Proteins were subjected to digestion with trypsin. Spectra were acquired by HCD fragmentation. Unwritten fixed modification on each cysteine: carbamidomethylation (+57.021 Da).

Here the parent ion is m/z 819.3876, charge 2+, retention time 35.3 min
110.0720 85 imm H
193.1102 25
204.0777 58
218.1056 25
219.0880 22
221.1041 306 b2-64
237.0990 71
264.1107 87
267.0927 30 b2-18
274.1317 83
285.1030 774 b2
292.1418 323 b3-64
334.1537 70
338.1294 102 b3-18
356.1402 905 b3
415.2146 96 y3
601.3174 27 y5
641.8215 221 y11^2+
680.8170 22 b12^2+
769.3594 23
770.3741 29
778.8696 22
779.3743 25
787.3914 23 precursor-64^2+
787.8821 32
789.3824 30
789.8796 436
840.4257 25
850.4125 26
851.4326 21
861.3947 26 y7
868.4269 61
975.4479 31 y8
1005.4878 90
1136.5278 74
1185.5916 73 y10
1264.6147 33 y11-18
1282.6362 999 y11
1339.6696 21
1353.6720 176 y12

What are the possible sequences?
1. M[Oxidation]HAPPINMESVHMK (0.99)

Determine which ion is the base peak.
Peak at m/z 1282.6362, assigned y11: the last 11 residues (PPINMESVHMK), charge 1+.